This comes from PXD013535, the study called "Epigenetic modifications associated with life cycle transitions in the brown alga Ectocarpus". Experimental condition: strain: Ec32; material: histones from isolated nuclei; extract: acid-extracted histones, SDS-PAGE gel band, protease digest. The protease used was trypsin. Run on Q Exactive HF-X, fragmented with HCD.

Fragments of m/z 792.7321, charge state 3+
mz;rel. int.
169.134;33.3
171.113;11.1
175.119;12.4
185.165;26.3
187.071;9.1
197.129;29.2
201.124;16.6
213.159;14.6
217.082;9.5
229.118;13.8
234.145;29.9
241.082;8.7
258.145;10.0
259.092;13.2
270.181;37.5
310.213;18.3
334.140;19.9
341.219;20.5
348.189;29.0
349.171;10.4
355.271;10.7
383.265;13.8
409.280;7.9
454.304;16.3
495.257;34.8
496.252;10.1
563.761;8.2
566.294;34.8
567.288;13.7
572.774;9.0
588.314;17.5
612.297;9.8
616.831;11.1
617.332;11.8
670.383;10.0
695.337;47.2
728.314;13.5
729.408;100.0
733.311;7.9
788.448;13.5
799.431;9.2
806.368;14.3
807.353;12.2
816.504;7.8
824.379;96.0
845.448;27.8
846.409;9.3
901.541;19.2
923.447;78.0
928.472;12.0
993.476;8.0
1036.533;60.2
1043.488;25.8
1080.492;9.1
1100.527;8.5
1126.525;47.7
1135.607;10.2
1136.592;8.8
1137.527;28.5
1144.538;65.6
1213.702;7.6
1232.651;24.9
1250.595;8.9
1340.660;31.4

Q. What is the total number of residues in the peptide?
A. The peptide is 22 residues long.

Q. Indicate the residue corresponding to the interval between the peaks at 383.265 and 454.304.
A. Difference 71.039, in line with alanine (A) (residue mass 71.037).

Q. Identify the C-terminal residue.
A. K = lysine.

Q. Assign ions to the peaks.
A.
234.145: y2
348.189: y3
495.257: y4
566.294: y5
695.337: y6
824.379: y7
923.447: y8
1036.533: y9
1135.607: y10
1232.651: y11
616.831: y11^2+
171.113: b2
270.181: b3
383.265: b4
454.304: b5
670.383: b7
928.472: b9
1043.488: b10
1144.538: b11
1340.660: b13
806.368: y7-18
807.353: y7-17
1126.525: b11-18
355.271: a4
169.134: int PV-28
185.165: int VI-28
197.129: int PV
201.124: int VE-28
213.159: int VI
217.082: int SE
229.118: int VE
241.082: int EE-18
259.092: int EE
310.213: int PVL
341.219: int GVIA
409.280: int PVLV
617.332: y11^2+ iso1

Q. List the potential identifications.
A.
  LGVIASEEEDTPVLVEEAFNSK (99%)

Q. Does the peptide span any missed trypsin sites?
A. The peptide contains none.